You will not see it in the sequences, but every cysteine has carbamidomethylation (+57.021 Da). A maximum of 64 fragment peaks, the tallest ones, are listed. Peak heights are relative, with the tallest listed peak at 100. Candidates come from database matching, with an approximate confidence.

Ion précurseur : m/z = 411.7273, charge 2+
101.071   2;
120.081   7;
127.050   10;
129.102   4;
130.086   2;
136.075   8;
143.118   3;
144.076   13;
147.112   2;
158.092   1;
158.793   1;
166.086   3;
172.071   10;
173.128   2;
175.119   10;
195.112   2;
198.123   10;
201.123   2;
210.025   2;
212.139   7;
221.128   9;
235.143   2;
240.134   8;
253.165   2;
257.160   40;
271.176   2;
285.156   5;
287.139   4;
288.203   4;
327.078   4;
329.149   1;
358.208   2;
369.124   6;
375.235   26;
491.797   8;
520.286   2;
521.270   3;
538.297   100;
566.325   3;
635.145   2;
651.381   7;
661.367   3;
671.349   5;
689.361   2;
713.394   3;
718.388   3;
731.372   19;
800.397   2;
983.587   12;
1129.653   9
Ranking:
1. GNIYISR	0.80
2. GNIYSIR	0.10
These differ by one swap of neighbours.
Observed mass: 821.440 Da
Fragment assignments under the best match:
Imm-Y: 136.075
a2: 144.076
y1-NH3: 158.092
b2: 172.071
IS-CO internal: 173.128
y1: 175.119
IS internal: 201.123
a3: 257.160
b3: 285.156
y3-NH3: 358.208
y3: 375.235
y4-H2O: 520.286
y4-NH3: 521.270
y4: 538.297
y5: 651.381

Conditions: Taxonomy: Homo sapiens. Sample conditions: strain: HCT116; material: cells; treatment: DSP crosslinking; extract: immunoprecipitation, on-bead tryptic digest. enzyme=trypsin. Instrument for these spectra: Q Exactive Plus. These are deconvoluted peaks, so an ion of higher charge, the precursor included, can appear at its 1+ m/z.